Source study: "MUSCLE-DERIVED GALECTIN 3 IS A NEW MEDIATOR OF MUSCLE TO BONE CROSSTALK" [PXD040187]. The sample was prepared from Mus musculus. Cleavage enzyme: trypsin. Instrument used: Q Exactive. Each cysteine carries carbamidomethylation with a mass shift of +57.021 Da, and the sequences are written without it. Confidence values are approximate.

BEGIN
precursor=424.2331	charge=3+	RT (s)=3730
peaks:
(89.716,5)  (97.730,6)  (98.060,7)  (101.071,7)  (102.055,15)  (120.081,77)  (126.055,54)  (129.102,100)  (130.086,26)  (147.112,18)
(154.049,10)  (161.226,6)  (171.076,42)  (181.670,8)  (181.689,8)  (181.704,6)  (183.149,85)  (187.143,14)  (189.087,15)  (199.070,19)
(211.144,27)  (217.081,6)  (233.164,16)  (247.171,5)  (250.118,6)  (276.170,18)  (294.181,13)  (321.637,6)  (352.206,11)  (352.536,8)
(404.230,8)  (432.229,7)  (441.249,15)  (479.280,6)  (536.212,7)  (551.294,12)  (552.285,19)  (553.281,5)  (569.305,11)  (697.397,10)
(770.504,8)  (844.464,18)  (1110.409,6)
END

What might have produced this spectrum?
ESPIFKQFFK
Estimated probability: 0.99

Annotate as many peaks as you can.
imm. Q 101.07
a1 102.06
imm. F 120.08
y1-H2O 129.10
y1-NH3 130.09
y1 147.11
a2 189.09
b2-H2O 199.07
b2 217.08
y2-H2O 276.17
y2 294.18
y8^3 352.21
internal-FKQ 404.23
y3 441.25
y7^2 479.28
y4-H2O 551.29
y4-NH3 552.29
y4 569.31
y5 697.40
y6 844.46